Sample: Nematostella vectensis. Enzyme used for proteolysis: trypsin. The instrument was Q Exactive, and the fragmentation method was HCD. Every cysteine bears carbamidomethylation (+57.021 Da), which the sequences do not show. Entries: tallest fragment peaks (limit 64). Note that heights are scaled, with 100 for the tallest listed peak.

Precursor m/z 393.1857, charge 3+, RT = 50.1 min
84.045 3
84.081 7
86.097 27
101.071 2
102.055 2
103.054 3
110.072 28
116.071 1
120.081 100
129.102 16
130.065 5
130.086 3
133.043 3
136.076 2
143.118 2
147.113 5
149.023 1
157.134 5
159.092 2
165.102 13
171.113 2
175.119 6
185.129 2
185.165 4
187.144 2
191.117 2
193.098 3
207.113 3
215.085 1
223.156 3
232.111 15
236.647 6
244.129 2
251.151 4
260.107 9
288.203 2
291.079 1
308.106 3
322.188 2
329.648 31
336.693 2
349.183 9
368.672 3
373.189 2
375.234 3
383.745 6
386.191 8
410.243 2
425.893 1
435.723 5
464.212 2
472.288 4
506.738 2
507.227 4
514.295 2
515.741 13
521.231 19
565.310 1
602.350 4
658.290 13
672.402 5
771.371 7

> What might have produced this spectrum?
{"FCVLHGDSSR": "high, 99%"}

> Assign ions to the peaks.
86.097 is imm(L/I), 110.072 is imm(H), 120.081 is imm(F), 133.043 is imm(C(cam)), 175.119 is y1, 223.156 is LH-CO internal, 232.111 is CV-CO internal, 251.151 is LH internal, 260.107 is CV internal, 308.106 is b2, 329.648 is y6^2+, 349.183 is y3, 373.189 is CVL internal, 386.191 is y7^2+, 435.723 is y8^2+, 464.212 is y4, 506.738 is y9-H2O^2+, 507.227 is y9-NH3^2+, 515.741 is y9^2+, 521.231 is y5, 658.290 is y6, 771.371 is y7

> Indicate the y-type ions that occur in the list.
y1, y3, y4, y5, y6, y7, y8 and y9.

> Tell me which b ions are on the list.
b2.

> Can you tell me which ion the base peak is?
At m/z 120.081: imm(F), corresponding to the immonium ion of phenylalanine.